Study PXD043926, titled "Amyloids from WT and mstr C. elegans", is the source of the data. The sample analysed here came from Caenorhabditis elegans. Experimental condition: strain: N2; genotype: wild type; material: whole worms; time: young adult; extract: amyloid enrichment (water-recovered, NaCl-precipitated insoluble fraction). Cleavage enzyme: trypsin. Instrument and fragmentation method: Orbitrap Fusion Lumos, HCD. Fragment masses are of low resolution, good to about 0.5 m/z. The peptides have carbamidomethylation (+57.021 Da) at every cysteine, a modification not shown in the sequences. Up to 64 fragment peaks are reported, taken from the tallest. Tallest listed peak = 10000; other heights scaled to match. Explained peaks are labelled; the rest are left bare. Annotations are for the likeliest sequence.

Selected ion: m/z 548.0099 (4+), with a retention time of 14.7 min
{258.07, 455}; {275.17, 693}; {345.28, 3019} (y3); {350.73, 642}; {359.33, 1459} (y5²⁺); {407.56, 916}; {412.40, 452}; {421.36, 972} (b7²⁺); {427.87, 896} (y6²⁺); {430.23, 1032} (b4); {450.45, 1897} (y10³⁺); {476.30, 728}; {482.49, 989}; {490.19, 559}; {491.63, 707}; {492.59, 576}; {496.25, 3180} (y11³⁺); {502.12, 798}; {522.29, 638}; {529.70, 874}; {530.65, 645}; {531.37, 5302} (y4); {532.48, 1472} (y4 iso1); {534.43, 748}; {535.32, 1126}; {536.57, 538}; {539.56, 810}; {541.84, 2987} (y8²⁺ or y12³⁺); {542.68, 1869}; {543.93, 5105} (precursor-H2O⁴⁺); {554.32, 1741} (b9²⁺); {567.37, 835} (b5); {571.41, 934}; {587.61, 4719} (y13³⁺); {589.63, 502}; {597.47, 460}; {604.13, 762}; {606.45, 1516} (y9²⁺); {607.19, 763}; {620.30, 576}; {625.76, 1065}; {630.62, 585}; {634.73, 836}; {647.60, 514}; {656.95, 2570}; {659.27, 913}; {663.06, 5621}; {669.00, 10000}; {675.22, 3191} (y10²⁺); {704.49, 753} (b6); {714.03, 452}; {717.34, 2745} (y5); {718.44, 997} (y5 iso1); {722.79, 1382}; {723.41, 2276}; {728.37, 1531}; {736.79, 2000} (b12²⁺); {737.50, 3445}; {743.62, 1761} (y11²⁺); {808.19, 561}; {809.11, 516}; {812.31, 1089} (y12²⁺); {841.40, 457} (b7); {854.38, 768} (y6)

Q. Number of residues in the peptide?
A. It has 17 residues.

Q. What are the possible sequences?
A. GKEDHHHHEVEHWWGIR
Reliability: 0.99
Lower-ranked matches: none close

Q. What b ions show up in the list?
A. b4, b5, b6, b7, b9 and b12.

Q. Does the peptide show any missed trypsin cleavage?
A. The count is 1, after K2.